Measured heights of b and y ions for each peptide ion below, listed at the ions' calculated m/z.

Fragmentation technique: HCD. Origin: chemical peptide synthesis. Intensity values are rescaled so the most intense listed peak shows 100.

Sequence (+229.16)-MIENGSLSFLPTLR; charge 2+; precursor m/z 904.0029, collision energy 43
175.12	59 = y1
288.20	12 = y2
361.21	100 = b1
474.29	32 = b2
486.30	29 = y4
599.39	8 = y5
603.34	24 = b3
717.38	10 = b4
746.46	4 = y6
774.40	10 = b5
861.43	22 = b6
974.52	8 = b7
1061.55	13 = b8
1090.63	6 = y10
1204.67	9 = y11
1208.62	4 = b9
1321.70	2 = b10
1333.71	7 = y12
1446.80	6 = y13

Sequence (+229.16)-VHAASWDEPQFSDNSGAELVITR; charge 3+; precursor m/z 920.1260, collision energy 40
175.12	57 = y1
233.65	26 = b2++
269.17	27 = b3++
276.17	21 = y2
301.21	10 = y5++
304.69	18 = b4++
329.24	65 = b1
348.21	20 = b5++
389.25	25 = y3
466.30	100 = b2
488.32	15 = y4
498.76	45 = b7++
537.33	86 = b3
563.28	9 = b8++
601.40	29 = y5
608.37	77 = b4
611.81	3 = b9++
695.40	49 = b5
730.45	12 = y6
801.48	11 = y7
858.50	34 = y8
881.48	9 = b6
945.54	30 = y9
996.51	61 = b7
1059.58	41 = y10
1125.55	26 = b8
1174.61	20 = y11
1261.64	34 = y12
1408.71	19 = y13
1633.82	3 = y15

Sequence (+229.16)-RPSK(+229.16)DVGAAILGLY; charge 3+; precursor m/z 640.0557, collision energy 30
182.08	26 = y1
295.17	11 = y2
352.19	3 = y3
386.27	2 = b1
465.27	2 = y4
521.82	17 = b5++
570.36	9 = b3
571.36	2 = b6++
599.87	1 = b7++
635.39	7 = b8++
670.91	41 = b9++
727.45	47 = b10++
783.99	28 = b11++
812.50	100 = b12++
869.04	16 = b13++

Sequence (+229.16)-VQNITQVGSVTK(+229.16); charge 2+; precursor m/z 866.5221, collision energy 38
329.24	94 = b1
376.28	69 = y1
457.30	67 = b2
477.32	76 = y2
571.34	100 = b3
576.39	23 = y3
663.42	22 = y4
684.42	53 = b4
720.45	90 = y5
785.47	32 = b5
819.51	41 = y6
913.53	46 = b6
947.57	18 = y7
1012.60	30 = b7
1048.62	42 = y8
1069.62	10 = b8
1156.65	12 = b9
1161.70	10 = y9
1255.72	7 = b10
1275.75	11 = y10
1356.77	5 = b11
1403.81	14 = y11

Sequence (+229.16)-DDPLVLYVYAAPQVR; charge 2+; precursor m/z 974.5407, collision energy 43
175.12	30 = y1
274.19	5 = y2
345.20	50 = b1
402.25	2 = y3
460.22	100 = b2
499.30	15 = y4
557.28	23 = b3
570.34	5 = y5
641.37	6 = y6
670.36	37 = b4
769.43	34 = b5
804.44	5 = y7
882.51	17 = b6
903.50	3 = y8
1045.58	5 = b7
1066.57	3 = y9
1179.65	3 = y10
1278.72	1 = y11
1488.86	7 = y13

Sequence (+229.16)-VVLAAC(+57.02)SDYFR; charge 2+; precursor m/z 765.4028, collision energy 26
175.12	25 = y1
329.24	66 = b1
428.31	51 = b2
485.25	97 = y3
541.39	45 = b3
612.43	28 = b4
683.47	15 = b5
843.50	10 = b6
847.34	5 = y6
918.38	23 = y7
930.53	5 = b7
989.41	38 = y8
1045.55	100 = b8
1102.50	40 = y9
1201.57	81 = y10
1208.62	14 = b9
1355.69	12 = b10

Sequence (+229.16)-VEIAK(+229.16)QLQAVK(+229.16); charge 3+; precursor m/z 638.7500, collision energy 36
329.24	48 = b1
376.28	88 = y1
458.28	63 = b2
475.34	48 = y2
500.33	44 = b5++
546.38	70 = y3
564.36	100 = b6++
571.37	29 = b3
620.91	83 = b7++
636.92	24 = y7++
642.40	25 = b4
672.44	37 = y8++
674.44	70 = y4
684.93	87 = b8++
720.45	78 = b9++
728.98	46 = y9++
769.99	54 = b10++
787.52	50 = y5
793.51	83 = y10++
915.58	32 = y6
999.66	5 = b5
1127.72	7 = b6
1240.80	7 = b7
1272.84	4 = y7
1343.88	3 = y8
1368.86	7 = b8
1439.90	5 = b9

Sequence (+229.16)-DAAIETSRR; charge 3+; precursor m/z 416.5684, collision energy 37
166.11	3 = y2++
175.12	95 = y1
209.63	3 = y3++
260.15	30 = y4++
324.67	7 = y5++
331.22	4 = y2
345.20	33 = b1
381.22	7 = y6++
416.23	100 = b2
418.25	9 = y3
452.25	29 = y8++
487.27	97 = b3
519.30	8 = y4
537.29	7 = b8++
600.36	26 = b4
648.34	6 = y5
729.40	9 = b5
761.43	4 = y6